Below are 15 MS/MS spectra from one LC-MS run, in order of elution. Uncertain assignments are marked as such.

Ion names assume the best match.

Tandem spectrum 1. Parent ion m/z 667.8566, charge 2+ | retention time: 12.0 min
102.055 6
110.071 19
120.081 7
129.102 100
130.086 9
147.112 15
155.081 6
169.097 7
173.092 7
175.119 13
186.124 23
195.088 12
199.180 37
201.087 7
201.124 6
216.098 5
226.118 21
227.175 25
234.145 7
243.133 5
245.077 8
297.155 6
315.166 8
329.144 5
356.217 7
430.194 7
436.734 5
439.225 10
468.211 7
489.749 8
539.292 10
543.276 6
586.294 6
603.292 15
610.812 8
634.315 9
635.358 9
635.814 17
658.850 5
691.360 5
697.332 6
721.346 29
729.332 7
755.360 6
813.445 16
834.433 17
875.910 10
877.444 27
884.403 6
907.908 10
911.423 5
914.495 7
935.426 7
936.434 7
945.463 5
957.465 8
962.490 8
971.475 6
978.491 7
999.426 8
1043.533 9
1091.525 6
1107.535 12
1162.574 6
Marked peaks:
- 147.112: y1 +K
- 877.444: y7
- 439.225: y7^2+
- 978.491: y8 +T
- 489.749: y8^2+
- 1107.535: y9 +E
- 610.812: y10^2+ +L
- 227.175: b2 +IL
- 356.217: b3 +E
- 129.102: y1-18
- 130.086: y1-17
- 813.445: y7-64
- 914.495: y8-64
- 1043.533: y9-64
- 199.180: a2
- 635.358: p-64^2+
- 102.055: imm E
First choice: ILETPQKM[+15.9949]TEK at M+1
Confidence: high, 98%

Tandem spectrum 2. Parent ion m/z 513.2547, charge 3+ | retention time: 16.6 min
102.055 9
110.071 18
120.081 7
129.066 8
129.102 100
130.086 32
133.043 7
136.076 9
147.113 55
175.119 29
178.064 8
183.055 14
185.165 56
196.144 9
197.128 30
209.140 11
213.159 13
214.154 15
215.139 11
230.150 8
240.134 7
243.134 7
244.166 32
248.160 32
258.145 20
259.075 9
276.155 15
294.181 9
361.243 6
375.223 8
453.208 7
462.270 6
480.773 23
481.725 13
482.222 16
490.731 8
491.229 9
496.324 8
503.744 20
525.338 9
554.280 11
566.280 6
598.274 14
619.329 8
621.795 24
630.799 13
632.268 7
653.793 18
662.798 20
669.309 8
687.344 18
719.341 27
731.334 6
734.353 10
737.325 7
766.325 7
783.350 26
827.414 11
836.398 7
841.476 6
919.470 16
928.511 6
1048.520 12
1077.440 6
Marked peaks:
- 147.113: y1 +K
- 248.160: y2 +T
- 361.243: y3 +I
- 619.329: y5 +EE
- 734.353: y6 +D
- 919.470: y8 +GK
- 1048.520: y9 +E
- 598.274: y10^2+ +M[+15.9949]
- 662.798: y11^2+ +E
- 719.341: y12^2+ +L
- 213.159: b2 +VL
- 129.102: y1-18
- 130.086: y1-17
- 230.150: y2-18
- 566.280: y10-64^2+
- 630.799: y11-64^2+
- 653.793: y11-18^2+
- 687.344: y12-64^2+
- 554.280: b5-64
- 185.165: a2
- 102.055: imm E
First choice: VLEM[+15.9949]EGKDEEITK at M+1
Confidence: high, 99%

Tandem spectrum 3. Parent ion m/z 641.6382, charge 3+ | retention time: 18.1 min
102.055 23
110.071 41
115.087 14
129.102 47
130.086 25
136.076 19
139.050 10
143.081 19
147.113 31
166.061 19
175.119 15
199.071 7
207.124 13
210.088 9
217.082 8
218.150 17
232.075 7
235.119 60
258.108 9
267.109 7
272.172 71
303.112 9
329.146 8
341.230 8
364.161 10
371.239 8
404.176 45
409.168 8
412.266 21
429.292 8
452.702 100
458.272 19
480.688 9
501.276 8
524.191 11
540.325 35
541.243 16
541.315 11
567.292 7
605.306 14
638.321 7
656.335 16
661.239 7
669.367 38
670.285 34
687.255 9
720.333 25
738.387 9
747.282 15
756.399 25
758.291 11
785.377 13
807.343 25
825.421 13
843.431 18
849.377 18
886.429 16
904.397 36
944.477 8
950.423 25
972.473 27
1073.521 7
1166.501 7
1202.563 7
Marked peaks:
- 175.119: y1 +R
- 272.172: y2 +P
- 371.239: y3 +V
- 458.272: y4 +S
- 605.306: y5 +M[+15.9949]
- 720.333: y6 +D
- 849.377: y7 +E
- 950.423: y8 +T
- 1166.501: y10 +SE
- 341.230: b3 +RLA
- 412.266: b4 +A
- 540.325: b5 +Q
- 669.367: b6 +E
- 756.399: b7 +S
- 843.431: b8 +S
- 972.473: b9 +E
- 1073.521: b10 +T
- 1202.563: b11 +E
- 656.335: y6-64
- 785.377: y7-64
- 886.429: y8-64
- 738.387: b7-18
- 825.421: b8-18
- 944.477: a9
- 329.146: AQE internal
- 102.055: imm E
First choice: RLAAQESSETEDM[+15.9949]SVPR at M+1
Confidence: high, 99%

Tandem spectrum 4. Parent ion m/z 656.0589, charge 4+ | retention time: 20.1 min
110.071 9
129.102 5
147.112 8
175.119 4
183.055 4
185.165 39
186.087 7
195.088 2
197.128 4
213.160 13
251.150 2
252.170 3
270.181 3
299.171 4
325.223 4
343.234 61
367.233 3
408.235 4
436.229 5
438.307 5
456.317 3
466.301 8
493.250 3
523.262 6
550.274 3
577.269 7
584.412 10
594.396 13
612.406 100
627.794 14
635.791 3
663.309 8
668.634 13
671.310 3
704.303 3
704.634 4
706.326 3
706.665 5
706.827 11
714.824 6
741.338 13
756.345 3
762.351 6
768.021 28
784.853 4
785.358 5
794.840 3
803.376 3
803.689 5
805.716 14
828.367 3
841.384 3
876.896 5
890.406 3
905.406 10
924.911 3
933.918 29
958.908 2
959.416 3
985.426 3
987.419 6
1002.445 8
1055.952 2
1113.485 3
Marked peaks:
- 175.119: y1 +R
- 523.262: y4 +QYG
- 577.269: y10^2+
- 627.794: y11^2+ +T
- 663.309: y12^2+ +A
- 706.827: y13^2+ +S
- 958.908: y18^2+
- 987.419: y19^2+ +G
- 1055.952: y20^2+ +H
- 704.303: y20^3+
- 803.689: y23^3+ +GQL
- 841.384: y24^3+ +L
- 213.160: b2 +VL
- 270.181: b3 +G
- 252.170: b3-18
- 185.165: a2
- 299.171: LGQ internal
- 436.229: GQLH internal
- 110.071: imm H
- 704.634: y20^3+ iso1
- 959.416: y18^2+ iso1
First choice: VLGQLHGGP[+15.9949]SSC[+57.0215]SATGTNRSDQYGR
Confidence: low, 45%

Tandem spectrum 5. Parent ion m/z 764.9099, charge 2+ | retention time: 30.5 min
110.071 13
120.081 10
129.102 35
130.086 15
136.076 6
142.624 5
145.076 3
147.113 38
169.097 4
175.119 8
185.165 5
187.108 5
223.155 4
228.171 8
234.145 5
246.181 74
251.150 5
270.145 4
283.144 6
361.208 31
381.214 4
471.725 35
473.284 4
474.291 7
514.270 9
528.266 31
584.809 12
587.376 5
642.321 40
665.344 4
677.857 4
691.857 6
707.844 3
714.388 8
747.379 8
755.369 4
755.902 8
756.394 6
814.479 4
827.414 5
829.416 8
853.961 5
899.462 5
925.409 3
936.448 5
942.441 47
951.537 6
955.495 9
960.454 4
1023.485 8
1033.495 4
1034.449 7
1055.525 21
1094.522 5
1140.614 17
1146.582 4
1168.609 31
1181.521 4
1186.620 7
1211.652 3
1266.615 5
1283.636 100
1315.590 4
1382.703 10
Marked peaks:
- 147.113: y1 +K
- 246.181: y2 +V
- 361.208: y3 +N[+0.9840]
- 474.291: y4 +L
- 587.376: y5 +L
- 251.150: b2 +HL
- 827.414: b6
- 942.441: b7 +D
- 471.725: b7^2+
- 1055.525: b8 +L
- 528.266: b8^2+
- 1168.609: b9 +L
- 584.809: b9^2+
- 1283.636: b10 +N[+0.9840]
- 642.321: b10^2+
- 1382.703: b11 +V
- 691.857: b11^2+
- 129.102: y1-18
- 130.086: y1-17
- 228.171: y2-18
- 925.409: b7-17
- 1266.615: b10-17
- 223.155: a2
- 1140.614: a9
- 755.902: p-18^2+
- 756.394: p-17^2+
- 110.071: imm H
- 136.076: imm Y
First choice: HLREYQDLLN[+0.9840]VK
Confidence: high, 99%

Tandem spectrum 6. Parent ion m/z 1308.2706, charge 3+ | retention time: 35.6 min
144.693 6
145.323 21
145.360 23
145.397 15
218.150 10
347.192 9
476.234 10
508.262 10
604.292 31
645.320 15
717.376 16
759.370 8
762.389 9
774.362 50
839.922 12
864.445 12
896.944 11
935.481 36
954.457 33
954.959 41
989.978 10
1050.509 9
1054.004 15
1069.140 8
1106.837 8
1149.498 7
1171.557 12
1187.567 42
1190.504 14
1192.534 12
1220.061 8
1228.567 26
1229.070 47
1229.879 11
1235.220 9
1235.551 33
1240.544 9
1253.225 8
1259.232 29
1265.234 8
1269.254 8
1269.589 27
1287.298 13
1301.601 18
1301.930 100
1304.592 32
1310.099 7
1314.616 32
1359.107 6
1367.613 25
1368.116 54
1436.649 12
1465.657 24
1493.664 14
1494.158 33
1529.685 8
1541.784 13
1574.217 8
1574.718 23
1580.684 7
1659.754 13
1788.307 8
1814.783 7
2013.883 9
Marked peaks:
- 218.150: y2 +AK
- 347.192: y3 +E
- 476.234: y4 +E
- 604.292: y6 +GA
- 717.376: y7 +L
- 864.445: y8 +F
- 935.481: y9 +A
- 1050.509: y10 +D
- 1187.567: y11 +H
- 1465.657: y13 +YD
- 1580.684: y14 +D
- 1814.783: y16 +SF
- 2013.883: y18 +AQ
- 1190.504: y21^2+ +HND
- 1574.217: y28^2+
- 1269.254: y33^3+
- 508.262: b4
- 645.320: b5 +H
- 774.362: b6 +E
- 1314.616: b11
- 1541.784: b13 +KV
- 839.922: b14^2+ +H
- 896.944: b15^2+ +N
- 954.457: b16^2+ +D
- 989.978: b17^2+ +A
- 1054.004: b18^2+ +Q
- 1228.567: b21^2+ +SFD
- 1310.099: b22^2+ +Y
- 1367.613: b23^2+ +D
- 1493.664: b25^2+ +HD
- 762.389: b13-18^2+
- 1220.061: b21-17^2+
- 1359.107: b23-17^2+
- 1301.601: p-18^3+
- 1301.930: p-17^3+
- 954.959: b16^2+ iso1
- 1229.070: b21^2+ iso1
- 1269.589: y33^3+ iso1
- 1368.116: b23^2+ iso1
- 1494.158: b25^2+ iso1
- 1574.718: y28^2+ iso1
First choice: DRVHHEPQLSDKVHNDAQSFDYDHDAFLGAEEAK at M+2
Confidence: high, 99%

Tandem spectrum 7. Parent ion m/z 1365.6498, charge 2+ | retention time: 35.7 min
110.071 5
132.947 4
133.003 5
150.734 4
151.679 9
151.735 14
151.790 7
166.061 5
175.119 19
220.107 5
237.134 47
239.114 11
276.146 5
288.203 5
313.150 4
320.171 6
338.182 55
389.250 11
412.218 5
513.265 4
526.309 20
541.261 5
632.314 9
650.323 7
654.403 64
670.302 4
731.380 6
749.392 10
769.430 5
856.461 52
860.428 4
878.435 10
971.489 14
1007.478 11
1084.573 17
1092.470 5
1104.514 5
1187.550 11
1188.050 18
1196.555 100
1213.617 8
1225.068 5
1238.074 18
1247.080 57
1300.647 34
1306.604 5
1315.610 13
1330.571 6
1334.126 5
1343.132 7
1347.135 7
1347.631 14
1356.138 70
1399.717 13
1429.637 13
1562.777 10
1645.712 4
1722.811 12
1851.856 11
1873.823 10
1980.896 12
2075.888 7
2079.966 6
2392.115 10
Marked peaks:
- 175.119: y1 +R
- 288.203: y2 +I
- 389.250: y3 +T
- 526.309: y4 +H
- 654.403: y5 +K
- 769.430: y6 +D
- 856.461: y7 +S
- 971.489: y8 +D
- 1084.573: y9 +L
- 1213.617: y10 +E
- 1300.647: y11 +S
- 1399.717: y12 +V
- 1562.777: y13 +Y
- 1722.811: y14 +C[+57.0215]
- 1851.856: y15 +E
- 1980.896: y16 +E
- 2079.966: y17 +V
- 1104.514: y19^2+ +GA
- 2392.115: y21 +PS
- 1196.555: y21^2+
- 1247.080: y22^2+ +T
- 1315.610: y23^2+ +H
- 237.134: b2 +VH
- 338.182: b3 +T
- 650.323: b7
- 749.392: b8 +V
- 878.435: b9 +E
- 1007.478: b10 +E
- 1330.571: b12 +C[+57.0215]Y
- 1429.637: b13 +V
- 1645.712: b15 +SE
- 1873.823: b17 +LD
- 2075.888: b19 +SD
- 1187.550: y21-18^2+
- 1188.050: y21-17^2+
- 1238.074: y22-18^2+
- 1306.604: y23-18^2+
- 320.171: b3-18
- 632.314: b7-18
- 731.380: b8-18
- 860.428: b9-18
- 1356.138: p-18^2+
- 239.114: HT internal
- 313.150: PSGA internal
- 412.218: PSGAV internal
- 541.261: PSGAVE internal
- 110.071: imm H
First choice: VHTPSGAVEEC[+57.0215]YVSELDSDKHTIR at M+1
Confidence: high, 99%

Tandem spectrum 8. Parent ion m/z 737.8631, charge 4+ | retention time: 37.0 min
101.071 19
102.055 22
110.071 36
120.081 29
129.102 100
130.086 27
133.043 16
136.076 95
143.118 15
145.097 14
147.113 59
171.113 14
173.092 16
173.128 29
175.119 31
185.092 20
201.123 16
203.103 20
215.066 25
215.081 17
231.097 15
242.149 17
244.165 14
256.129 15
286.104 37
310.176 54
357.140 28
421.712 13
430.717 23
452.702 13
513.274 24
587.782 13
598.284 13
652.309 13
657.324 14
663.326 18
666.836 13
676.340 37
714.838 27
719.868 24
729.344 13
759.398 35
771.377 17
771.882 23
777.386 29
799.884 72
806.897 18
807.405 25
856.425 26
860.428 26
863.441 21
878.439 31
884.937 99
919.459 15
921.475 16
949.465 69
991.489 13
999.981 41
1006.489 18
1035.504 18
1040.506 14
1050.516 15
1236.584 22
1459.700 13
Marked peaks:
- 147.113: y1 +K
- 310.176: y2 +Y
- 1040.506: y8
- 663.326: y10^2+ +ER
- 719.868: y11^2+ +I
- 799.884: y12^2+ +C[+57.0215]
- 856.425: y13^2+ +I
- 884.937: y14^2+ +G
- 999.981: y16^2+ +TE
- 1035.504: y17^2+ +A
- 513.274: b4
- 676.340: b5 +Y
- 777.386: b6 +T
- 878.439: b7 +T
- 949.465: b8 +A
- 1050.516: b9 +T
- 1236.584: b11 +EG
- 129.102: y1-18
- 130.086: y1-17
- 120.081: b2-17^2+
- 860.428: b7-18
- 430.717: b7-18^2+
- 921.475: a8
- 143.118: GI-28 internal
- 145.097: TA-28 internal
- 171.113: GI internal
- 173.092: TA internal
- 185.092: TT-18 internal
- 203.103: TT internal
- 231.097: TE internal
- 101.071: imm Q
- 102.055: imm E
- 133.043: imm C(cam)
- 136.076: imm Y
First choice: VREQYTTATEGIC[+57.0215]IERPENQYVYK at M+1
Confidence: high, 99%

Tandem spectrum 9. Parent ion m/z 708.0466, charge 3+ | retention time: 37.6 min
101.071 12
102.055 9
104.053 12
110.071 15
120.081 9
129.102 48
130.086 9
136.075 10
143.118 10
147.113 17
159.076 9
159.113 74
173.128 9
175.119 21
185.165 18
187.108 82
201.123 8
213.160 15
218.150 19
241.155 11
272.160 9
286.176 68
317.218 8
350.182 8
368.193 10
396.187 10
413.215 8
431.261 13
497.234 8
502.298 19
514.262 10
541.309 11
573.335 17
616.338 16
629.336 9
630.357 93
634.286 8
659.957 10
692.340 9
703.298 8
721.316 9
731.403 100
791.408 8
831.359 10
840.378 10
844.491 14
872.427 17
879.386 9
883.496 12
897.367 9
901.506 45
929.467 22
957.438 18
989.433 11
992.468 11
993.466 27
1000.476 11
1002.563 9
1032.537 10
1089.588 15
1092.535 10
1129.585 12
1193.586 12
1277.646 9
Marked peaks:
- 147.113: y1 +K
- 218.150: y2 +A
- 317.218: y3 +V
- 159.113: y3^2+
- 431.261: y4 +N
- 502.298: y5 +A
- 573.335: y6 +A
- 630.357: y7 +G
- 731.403: y8 +T
- 844.491: y9 +L
- 1002.563: y11 +TG
- 1089.588: y12 +S
- 187.108: b2 +SV
- 286.176: b3 +V
- 901.506: b9
- 1032.537: b10 +M
- 1277.646: b13 +STG
- 129.102: y1-18
- 130.086: y1-17
- 201.123: y2-17
- 883.496: b9-18
- 159.076: GT internal
- 185.165: VI-28 internal
- 213.160: VI internal
- 272.160: IGT internal
- 104.053: imm M
First choice: SVVIGTKDTMSTGLTGAANVAK at M+1
Confidence: high, 99%

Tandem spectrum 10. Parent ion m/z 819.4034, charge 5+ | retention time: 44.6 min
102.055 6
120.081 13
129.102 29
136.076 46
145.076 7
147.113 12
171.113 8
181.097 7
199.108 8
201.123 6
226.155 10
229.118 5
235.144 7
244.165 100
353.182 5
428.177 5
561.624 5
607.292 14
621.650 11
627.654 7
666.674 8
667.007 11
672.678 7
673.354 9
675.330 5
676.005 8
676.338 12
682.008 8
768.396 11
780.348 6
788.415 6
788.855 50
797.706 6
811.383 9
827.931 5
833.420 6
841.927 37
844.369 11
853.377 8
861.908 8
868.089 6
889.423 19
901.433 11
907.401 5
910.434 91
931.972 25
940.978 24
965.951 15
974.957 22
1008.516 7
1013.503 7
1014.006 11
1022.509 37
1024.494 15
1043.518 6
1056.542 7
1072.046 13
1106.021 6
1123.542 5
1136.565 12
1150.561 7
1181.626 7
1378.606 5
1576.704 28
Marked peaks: none made
First choice: unassigned

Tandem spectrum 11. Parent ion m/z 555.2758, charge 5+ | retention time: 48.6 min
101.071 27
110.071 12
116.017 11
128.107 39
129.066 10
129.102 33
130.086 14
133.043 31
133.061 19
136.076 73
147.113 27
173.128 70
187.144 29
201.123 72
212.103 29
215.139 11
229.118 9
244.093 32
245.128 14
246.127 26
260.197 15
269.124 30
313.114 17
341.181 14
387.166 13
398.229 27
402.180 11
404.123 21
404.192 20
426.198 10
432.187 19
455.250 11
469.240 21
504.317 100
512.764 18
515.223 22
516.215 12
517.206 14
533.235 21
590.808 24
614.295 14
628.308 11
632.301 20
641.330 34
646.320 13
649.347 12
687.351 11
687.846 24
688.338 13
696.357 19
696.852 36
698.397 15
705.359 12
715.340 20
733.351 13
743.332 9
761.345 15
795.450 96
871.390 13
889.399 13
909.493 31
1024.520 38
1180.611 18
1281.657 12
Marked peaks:
- 147.113: y1 +K
- 260.197: y2 +I
- 504.317: y4 +PF
- 698.397: y6 +GH
- 795.450: y7 +P
- 398.229: y7^2+
- 909.493: y8 +N
- 455.250: y8^2+
- 1024.520: y9 +D
- 512.764: y9^2+
- 1180.611: y11 +GV
- 590.808: y11^2+
- 1281.657: y12 +T
- 641.330: y12^2+
- 705.359: y13^2+ +Q
- 201.123: b2 +VT
- 469.240: b5 +PNG
- 632.301: b6 +Y
- 733.351: b7 +T
- 129.102: y1-18
- 130.086: y1-17
- 696.357: y13-18^2+
- 696.852: y13-17^2+
- 614.295: b6-18
- 715.340: b7-18
- 173.128: a2
- 187.144: TL-28 internal
- 212.103: PN internal
- 215.139: TL internal
- 229.118: LD internal
- 244.093: DQ internal
- 245.128: PF internal
- 269.124: PNG internal
- 402.180: QC[+57.0215]I internal
- 404.123: DQC[+57.0215] internal
- 426.198: VDNP internal
- 432.187: PNGY internal
- 517.206: LDQC[+57.0215] internal
- 533.235: PNGYT internal
- 646.320: PNGYTL internal
- 649.347: PGHPFI internal
- 101.071: imm Q
- 110.071: imm H
- 133.043: imm C(cam)
- 136.076: imm Y
First choice: VTPNGYTLDQC[+57.0215]IQTGVDNPGHPFIK at M+1
Confidence: high, 99%

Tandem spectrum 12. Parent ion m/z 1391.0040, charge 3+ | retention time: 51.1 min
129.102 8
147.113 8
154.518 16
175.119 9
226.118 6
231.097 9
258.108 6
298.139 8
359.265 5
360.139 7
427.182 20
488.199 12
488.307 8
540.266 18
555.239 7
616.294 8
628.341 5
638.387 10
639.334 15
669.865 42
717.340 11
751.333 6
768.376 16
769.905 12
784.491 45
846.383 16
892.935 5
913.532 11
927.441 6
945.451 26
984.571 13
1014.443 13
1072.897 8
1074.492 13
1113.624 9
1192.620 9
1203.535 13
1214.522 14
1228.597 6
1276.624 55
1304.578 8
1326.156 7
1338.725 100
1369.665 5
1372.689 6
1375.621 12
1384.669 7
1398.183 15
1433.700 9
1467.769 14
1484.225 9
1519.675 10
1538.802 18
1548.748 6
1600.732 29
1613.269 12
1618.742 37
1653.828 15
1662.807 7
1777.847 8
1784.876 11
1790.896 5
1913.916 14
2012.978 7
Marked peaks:
- 147.113: y1 +K
- 359.265: y3 +LV
- 488.307: y4 +E
- 784.491: y7 +PAK
- 913.532: y8 +E
- 984.571: y9 +A
- 1338.725: y12 +PQE
- 669.865: y12^2+
- 1467.769: y13 +E
- 1538.802: y14 +A
- 769.905: y14^2+
- 1653.828: y15 +D
- 1784.876: y16 +M
- 892.935: y16^2+
- 1913.916: y17 +E
- 2012.978: y18 +V
- 1276.624: y23^2+
- 1326.156: y24^2+ +V
- 1369.665: y25^2+ +S
- 1398.183: y26^2+ +G
- 1433.700: y27^2+ +A
- 1484.225: y28^2+ +T
- 1548.748: y29^2+ +E
- 1613.269: y30^2+ +E
- 1662.807: y31^2+ +V
- 1777.847: y33^2+ +TE
- 231.097: b2 +TE
- 360.139: b3 +E
- 488.199: b4 +Q
- 616.294: b5 +K
- 717.340: b6 +T
- 846.383: b7 +E
- 945.451: b8 +V
- 1074.492: b9 +E
- 1203.535: b10 +E
- 1304.578: b11 +T
- 1375.621: b12 +A
- 1519.675: b14 +GS
- 1618.742: b15 +V
- 129.102: y1-18
- 927.441: b8-18
- 751.333: b14-18^2+
- 1600.732: b15-18
- 1014.443: b19-17^2+
- 1384.669: p-18^3+
- 226.118: PQ internal
- 258.108: EQ internal
- 298.139: PAE internal
- 427.182: PAEE internal
- 540.266: PAEEL internal
- 555.239: PQEAE internal
- 638.387: PAKELV internal
- 639.334: PAEELV internal
First choice: TEEQKTEVEETAGSVPAEELVEMDAEPQEAEPAKELVK at M+1
Confidence: high, 99%

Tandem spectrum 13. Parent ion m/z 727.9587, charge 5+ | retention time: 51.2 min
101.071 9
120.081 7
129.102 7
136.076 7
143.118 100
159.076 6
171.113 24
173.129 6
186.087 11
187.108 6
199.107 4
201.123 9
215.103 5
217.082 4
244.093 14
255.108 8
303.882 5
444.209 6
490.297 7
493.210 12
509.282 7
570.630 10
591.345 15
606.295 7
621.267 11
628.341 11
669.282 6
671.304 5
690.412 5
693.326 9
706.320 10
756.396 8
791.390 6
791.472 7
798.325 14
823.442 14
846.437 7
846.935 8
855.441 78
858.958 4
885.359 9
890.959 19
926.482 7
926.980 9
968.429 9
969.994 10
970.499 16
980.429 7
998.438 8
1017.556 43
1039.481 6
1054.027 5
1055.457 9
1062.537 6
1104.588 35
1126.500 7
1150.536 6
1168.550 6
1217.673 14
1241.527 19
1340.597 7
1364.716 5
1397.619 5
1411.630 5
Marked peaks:
- 490.297: y5
- 591.345: y6 +T
- 690.412: y7 +V
- 1017.556: y10 +PET
- 509.282: y10^2+
- 1104.588: y11 +S
- 1217.673: y12 +I
- 1364.716: y13 +M[+15.9949]
- 756.396: y14^2+ +F
- 855.441: y16^2+ +PT
- 570.630: y16^3+
- 890.959: y17^2+ +A
- 926.482: y18^2+ +A
- 969.994: y19^2+ +S
- 1062.537: y21^2+ +GQ
- 171.113: b2 +GI
- 968.429: b9
- 1055.457: b10 +S
- 1168.550: b11 +L
- 1411.630: b13 +QD
- 706.320: b13^2+
- 129.102: y1-18
- 823.442: y16-64^2+
- 846.437: y16-18^2+
- 846.935: y16-17^2+
- 858.958: y17-64^2+
- 1054.027: y21-17^2+
- 1150.536: b11-18
- 143.118: a2
- 159.076: SA internal
- 173.129: IS-28 internal
- 186.087: GQ internal
- 187.108: DV-28 internal
- 199.107: PT internal
- 201.123: IS internal
- 215.103: DV internal
- 217.082: SE internal
- 244.093: QD internal
- 444.209: SLQD internal
- 493.210: PTFM[+15.9949] internal
- 606.295: PTFM[+15.9949]I internal
- 693.326: PTFM[+15.9949]IS internal
- 101.071: imm Q
- 120.081: imm F
- 926.980: y18^2+ iso1
- 970.499: y19^2+ iso1
First choice: GISEDSHLESLQDVGQSAAPTFM[+15.9949]ISPETVTGTGKK at M+2
Confidence: high, 98%

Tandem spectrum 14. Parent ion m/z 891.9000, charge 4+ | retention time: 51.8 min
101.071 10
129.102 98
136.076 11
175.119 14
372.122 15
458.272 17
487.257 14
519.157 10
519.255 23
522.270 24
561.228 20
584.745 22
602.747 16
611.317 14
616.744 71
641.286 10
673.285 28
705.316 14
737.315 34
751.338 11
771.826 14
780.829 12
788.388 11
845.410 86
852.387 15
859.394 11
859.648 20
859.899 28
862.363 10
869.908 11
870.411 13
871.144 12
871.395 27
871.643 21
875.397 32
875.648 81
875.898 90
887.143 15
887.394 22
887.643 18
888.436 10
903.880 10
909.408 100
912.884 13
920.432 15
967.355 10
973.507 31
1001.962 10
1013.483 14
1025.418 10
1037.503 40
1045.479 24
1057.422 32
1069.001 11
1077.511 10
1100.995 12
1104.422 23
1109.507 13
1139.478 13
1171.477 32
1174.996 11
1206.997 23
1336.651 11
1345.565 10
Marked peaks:
- 175.119: y1 +R
- 522.270: y4 +SLM[+15.9949]
- 751.338: y6 +ND
- 852.387: y7 +T
- 909.408: y8 +G
- 1037.503: y9 +K
- 519.255: y9^2+
- 611.317: y11^2+ +AL
- 1336.651: y12 +D
- 869.908: y15^2+ +C[+57.0215]EI
- 920.432: y16^2+ +T
- 1001.962: y17^2+ +Y
- 1045.479: y18^2+ +S
- 1109.507: y19^2+ +Q
- 458.272: y4-64
- 788.388: y7-64
- 845.410: y8-64
- 973.507: y9-64
- 487.257: y9-64^2+
- 888.436: y16-64^2+
- 1013.483: y18-64^2+
- 1077.511: y19-64^2+
- 1100.995: y19-17^2+
- 372.122: b3-18
- 875.898: p-64^4+
- 887.394: p-18^4+
- 887.643: p-17^4+
- 101.071: imm Q
- 136.076: imm Y
- 870.411: y15^2+ iso1
First choice: Q[+0.9840]EMMEYRHQIQSYTC[+57.0215]EIDALKGTNDSLM[+15.9949]R
Confidence: low, 50%
Could also be: QEMMEYRHQ[+0.9840]IQSYTC[+57.0215]EIDALKGTNDSLM[+15.9949]R - very low, 25%; QEMMEYRHQIQSYTC[+57.0215]EIDALKGTNDSLM[+15.9949]R at M+1 - very low, 10%
A deamidated peptide is hard to tell from a heavier isotope of the unmodified one.

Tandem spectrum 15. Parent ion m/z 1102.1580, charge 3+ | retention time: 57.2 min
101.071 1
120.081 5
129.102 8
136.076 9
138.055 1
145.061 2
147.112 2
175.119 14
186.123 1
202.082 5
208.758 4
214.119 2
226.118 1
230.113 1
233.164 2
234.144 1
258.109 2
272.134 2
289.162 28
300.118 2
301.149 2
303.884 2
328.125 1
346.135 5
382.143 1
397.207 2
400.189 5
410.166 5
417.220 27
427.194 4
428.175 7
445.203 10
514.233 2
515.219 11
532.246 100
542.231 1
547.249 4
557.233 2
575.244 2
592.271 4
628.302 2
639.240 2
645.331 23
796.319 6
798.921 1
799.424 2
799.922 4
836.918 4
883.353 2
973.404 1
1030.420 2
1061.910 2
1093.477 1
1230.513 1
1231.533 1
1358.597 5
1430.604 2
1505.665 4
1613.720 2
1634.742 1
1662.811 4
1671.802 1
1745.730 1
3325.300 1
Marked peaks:
- 175.119: y1 +R
- 289.162: y2 +N
- 417.220: y3 +Q
- 532.246: y4 +D
- 645.331: y5 +I
- 796.319: y6 +C[+47.9847]
- 883.353: y7 +S
- 1030.420: y8 +F
- 1358.597: y11 +KEA
- 1505.665: y12 +F
- 145.061: b2 +GS
- 346.135: b4 +SN
- 445.203: b5 +V
- 592.271: b6 +F
- 973.404: b9 +SM[+15.9949]F
- 1230.513: b11 +EQ
- 272.134: y2-17
- 400.189: y3-17
- 514.233: y4-18
- 515.219: y4-17
- 628.302: y5-17
- 542.231: y9-18^2+
- 1745.730: y14-17
- 328.125: b4-18
- 427.194: b5-18
- 428.175: b5-17
- 575.244: b6-17
- 186.123: NV-28 internal
- 202.082: SN internal
- 214.119: NV internal
- 230.113: EQ-28 internal
- 258.109: EQ internal
- 301.149: SNV internal
- 382.143: FSM[+15.9949] internal
- 101.071: imm Q
- 120.081: imm F
First choice: GSSNVFSM[+15.9949]FEQAQIQEFKEAFSC[+47.9847]IDQNR
Confidence: fairly high, 90%

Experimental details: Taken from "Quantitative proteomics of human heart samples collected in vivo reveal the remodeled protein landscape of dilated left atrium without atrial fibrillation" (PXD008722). Sampled organism(s): Homo sapiens. Conditions of this sample: material: right atrium biopsy; clinical group: mitral valve regurgitation; fraction: 11. Digest: trypsin. Setup: Q Exactive, HCD.